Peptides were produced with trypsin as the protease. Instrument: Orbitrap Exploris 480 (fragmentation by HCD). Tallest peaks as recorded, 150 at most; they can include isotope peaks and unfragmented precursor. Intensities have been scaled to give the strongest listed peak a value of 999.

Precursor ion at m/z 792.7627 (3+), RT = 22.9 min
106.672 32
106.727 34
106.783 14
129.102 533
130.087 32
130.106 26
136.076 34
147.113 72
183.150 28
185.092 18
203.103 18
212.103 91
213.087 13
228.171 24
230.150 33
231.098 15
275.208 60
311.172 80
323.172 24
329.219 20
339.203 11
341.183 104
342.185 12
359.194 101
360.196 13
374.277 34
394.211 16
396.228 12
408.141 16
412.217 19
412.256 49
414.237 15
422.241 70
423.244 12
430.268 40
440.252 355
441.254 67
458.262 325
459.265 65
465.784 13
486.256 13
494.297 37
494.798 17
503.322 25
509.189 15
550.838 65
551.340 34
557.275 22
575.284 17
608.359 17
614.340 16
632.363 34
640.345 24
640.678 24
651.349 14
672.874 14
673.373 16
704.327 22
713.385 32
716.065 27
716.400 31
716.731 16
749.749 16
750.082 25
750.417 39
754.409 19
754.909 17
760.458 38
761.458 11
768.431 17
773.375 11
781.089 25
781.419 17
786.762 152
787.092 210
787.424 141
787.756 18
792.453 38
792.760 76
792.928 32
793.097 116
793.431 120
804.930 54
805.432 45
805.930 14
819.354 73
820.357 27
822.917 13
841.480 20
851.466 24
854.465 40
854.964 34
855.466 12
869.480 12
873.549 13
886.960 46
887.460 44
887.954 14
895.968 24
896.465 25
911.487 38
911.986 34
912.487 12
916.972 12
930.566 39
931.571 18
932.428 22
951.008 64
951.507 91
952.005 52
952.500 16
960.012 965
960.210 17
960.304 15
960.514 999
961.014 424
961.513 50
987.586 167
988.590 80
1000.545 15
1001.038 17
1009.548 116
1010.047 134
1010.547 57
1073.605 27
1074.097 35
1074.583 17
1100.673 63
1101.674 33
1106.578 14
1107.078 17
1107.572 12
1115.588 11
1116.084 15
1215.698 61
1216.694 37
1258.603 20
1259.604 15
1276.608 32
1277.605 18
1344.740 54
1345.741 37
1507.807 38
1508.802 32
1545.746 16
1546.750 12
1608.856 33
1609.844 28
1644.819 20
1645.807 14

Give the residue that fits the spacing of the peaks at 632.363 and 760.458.
Measured gap 128.095 versus residue mass 128.095: a match to lysine (K).

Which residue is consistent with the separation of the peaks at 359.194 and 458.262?
A gap of 99.068 fits valine (V), residue mass 99.068.

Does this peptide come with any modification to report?
None to report.

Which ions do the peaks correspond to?
y1 at 147.113, y2 at 275.208, y3 at 374.277, y4 at 503.322, y5 at 632.363, y6 at 760.458, y7 at 873.549, y8 at 930.566, y8(2+) at 465.784, y9 at 987.586, y9(2+) at 494.297, y10 at 1100.673, y10(2+) at 550.838, y11 at 1215.698, y11(2+) at 608.359, y12 at 1344.740, y12(2+) at 672.874, y13 at 1507.807, y13(2+) at 754.409, y14 at 1608.856, y14(2+) at 804.930, y15(2+) at 854.465, y16(2+) at 911.487, y17(2+) at 960.012, y18(2+) at 1009.548, y19(2+) at 1073.605, y19(3+) at 716.065, y20(3+) at 749.749, b2 at 231.098, b3 at 359.194, b4 at 458.262, b7 at 768.431, b8 at 869.480, b11 at 1276.608, b20(2+) at 1115.588, y1-H2O at 129.102, y1-NH3 at 130.087, y17-H2O(2+) at 951.008, y17-NH3(2+) at 951.507, y18-H2O(2+) at 1000.545, b2-H2O at 213.087, b3-H2O at 341.183, b4-H2O at 440.252, b6-H2O at 651.349, b7-H2O at 750.417, b8-H2O at 851.466, b11-H2O at 1258.603, b20-H2O(2+) at 1106.578, a2 at 203.103, a4 at 430.268, a8 at 841.480, precursor-H2O(3+) at 786.762, precursor(3+) at 792.760, PN internal at 212.103, KV internal at 228.171, TK internal at 230.150, VPN internal at 311.172, TKV internal at 329.219, YED internal at 408.141, PNVT internal at 412.217, KEEV internal at 486.256, TYED internal at 509.189, PNVTY internal at 575.284, PNVTYE internal at 704.327, imm Y at 136.076, y1-H2O iso1 at 130.106, b3-H2O iso1 at 342.185, b3 iso1 at 360.196, b4-H2O iso1 at 441.254, b4 iso1 at 459.265, y9(2+) iso1 at 494.798, y10(2+) iso1 at 551.340, y12(2+) iso1 at 673.373, y19(3+) iso1 at 716.400, y19(3+) iso2 at 716.731, y20(3+) iso1 at 750.082, y13(2+) iso1 at 754.909, y6 iso1 at 761.458, precursor-H2O(3+) iso1 at 787.092, precursor-H2O(3+) iso2 at 787.424, precursor-H2O(3+) iso3 at 787.756, precursor(3+) iso1 at 793.097, precursor(3+) iso2 at 793.431, y14(2+) iso1 at 805.432, y14(2+) iso2 at 805.930, y15(2+) iso1 at 854.964, y15(2+) iso2 at 855.466, y16(2+) iso1 at 911.986, y16(2+) iso2 at 912.487, y8 iso1 at 931.571, y17-NH3(2+) iso1 at 952.005, y17-NH3(2+) iso2 at 952.500, y17(2+) iso1 at 960.514, y17(2+) iso2 at 961.014, y17(2+) iso3 at 961.513, y9 iso1 at 988.590, y18-H2O(2+) iso1 at 1001.038, y18(2+) iso1 at 1010.047, y18(2+) iso2 at 1010.547, y10 iso1 at 1101.674, b20-H2O(2+) iso1 at 1107.078, b20-H2O(2+) iso2 at 1107.572, b20(2+) iso1 at 1116.084, y11 iso1 at 1216.694, b11-H2O iso1 at 1259.604, b11 iso1 at 1277.605, y12 iso1 at 1345.741, y13 iso1 at 1508.802

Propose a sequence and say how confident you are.
ETKVPNVTYEDIGGLKEEVKK
Estimated probability: 0.99
Also possible: none